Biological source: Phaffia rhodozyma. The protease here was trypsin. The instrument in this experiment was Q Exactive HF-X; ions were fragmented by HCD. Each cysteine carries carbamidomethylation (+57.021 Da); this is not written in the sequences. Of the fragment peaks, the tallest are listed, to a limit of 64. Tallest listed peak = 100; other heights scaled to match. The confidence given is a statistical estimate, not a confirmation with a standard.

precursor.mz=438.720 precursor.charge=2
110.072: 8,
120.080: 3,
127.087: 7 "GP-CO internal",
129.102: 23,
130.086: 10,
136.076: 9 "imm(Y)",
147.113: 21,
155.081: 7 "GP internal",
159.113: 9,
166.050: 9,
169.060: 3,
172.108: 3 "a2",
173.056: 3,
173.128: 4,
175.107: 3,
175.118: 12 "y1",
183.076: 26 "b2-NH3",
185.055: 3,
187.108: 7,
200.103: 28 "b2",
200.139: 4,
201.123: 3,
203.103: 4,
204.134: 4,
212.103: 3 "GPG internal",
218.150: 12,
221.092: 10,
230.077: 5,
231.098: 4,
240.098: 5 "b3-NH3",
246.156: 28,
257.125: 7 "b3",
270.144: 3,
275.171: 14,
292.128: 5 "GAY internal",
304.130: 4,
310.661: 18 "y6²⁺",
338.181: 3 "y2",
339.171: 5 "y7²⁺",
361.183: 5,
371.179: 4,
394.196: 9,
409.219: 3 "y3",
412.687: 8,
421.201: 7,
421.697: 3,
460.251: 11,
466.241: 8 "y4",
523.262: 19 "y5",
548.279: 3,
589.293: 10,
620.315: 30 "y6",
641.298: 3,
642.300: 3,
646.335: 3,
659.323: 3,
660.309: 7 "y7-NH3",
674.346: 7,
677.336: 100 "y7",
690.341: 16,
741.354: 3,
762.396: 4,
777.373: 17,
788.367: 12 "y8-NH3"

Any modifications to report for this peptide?
No.

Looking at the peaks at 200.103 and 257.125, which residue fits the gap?
The peaks are 57.022 apart, matching glycine (G) with residue mass 57.021.

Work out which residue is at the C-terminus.
Arginine (R)

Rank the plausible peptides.
* AQGPGGAYR, probability 99%